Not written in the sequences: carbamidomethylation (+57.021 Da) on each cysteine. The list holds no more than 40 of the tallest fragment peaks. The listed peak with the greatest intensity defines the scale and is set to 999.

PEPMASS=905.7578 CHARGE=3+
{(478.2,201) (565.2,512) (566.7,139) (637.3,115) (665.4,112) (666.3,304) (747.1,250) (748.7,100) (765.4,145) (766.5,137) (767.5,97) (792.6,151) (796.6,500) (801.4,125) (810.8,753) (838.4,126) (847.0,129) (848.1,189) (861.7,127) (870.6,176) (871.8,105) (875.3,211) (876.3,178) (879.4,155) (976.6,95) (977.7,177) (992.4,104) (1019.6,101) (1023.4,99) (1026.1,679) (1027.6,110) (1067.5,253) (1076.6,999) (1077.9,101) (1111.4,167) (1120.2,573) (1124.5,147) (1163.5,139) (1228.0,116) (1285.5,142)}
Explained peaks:
y4 478.2
y5 565.2
b12^2 665.4
y6 666.3
b13^2 747.1
y7 765.4
b14^2 796.6
b15^2 847.0
y9 1023.4
b19-NH3^2 or b19-H2O^2 1067.5
y10 1124.5
b21^2 1163.5
b22^2 1228.0
b23^2 1285.5
Best hit: AFRDPLQDDTGLYVTEEVTSSEDK
ID confidence: probable, 90%
Runners-up: none in contention
Mods: none; Formula: C116H179N29O46; Monoisotopic mass: 2714.2559 Da; Mass error: -1.6 ppm; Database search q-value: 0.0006; Protein: 1-phosphatidylinositol 3-phosphate 5-kinase (PIKFYVE, Q9Y2I7); Protein positions: 1014-1037; Neutral mass: 2714.252 Da

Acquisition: The material is from Homo sapiens. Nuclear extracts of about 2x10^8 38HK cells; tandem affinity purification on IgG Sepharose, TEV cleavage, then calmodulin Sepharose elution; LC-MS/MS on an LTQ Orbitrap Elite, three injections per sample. Enzyme used for proteolysis: trypsin. Precursors were fragmented using CID; instrument: LTQ Orbitrap Elite. Expect fragment mass errors of up to 0.5 m/z.